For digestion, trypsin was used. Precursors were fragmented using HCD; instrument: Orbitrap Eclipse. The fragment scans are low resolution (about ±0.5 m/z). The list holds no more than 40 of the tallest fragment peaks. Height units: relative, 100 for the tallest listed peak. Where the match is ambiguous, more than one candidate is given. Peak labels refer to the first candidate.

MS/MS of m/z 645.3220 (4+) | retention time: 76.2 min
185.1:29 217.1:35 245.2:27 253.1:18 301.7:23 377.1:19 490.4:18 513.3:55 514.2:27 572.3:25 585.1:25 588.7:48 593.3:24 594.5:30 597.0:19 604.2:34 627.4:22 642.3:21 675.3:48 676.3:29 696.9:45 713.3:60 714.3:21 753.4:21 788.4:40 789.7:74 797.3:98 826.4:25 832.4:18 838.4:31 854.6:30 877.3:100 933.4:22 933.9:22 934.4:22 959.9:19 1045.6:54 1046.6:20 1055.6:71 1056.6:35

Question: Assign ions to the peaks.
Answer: 253.1 [b2]; 513.3 [y4]; 585.1 [b5 or y15^3]; 597.0 [y10^2]; 642.3 [y5-18]; 696.9 [y12^2]; 713.3 [b6]; 714.3 [b6 M+1]; 753.4 [y13^2 or b13-18^2]; 797.3 [y14^2]; 826.4 [b7]; 877.3 [y15^2]; 933.4 [y16^2]; 959.9 [b17^2]; 1055.6 [y9]; 1056.6 [y9 M+1]

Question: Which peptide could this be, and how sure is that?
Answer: {"DHFQGQLC[Carbamidomethyl]SLAEHPIANFPLQR": 0.99}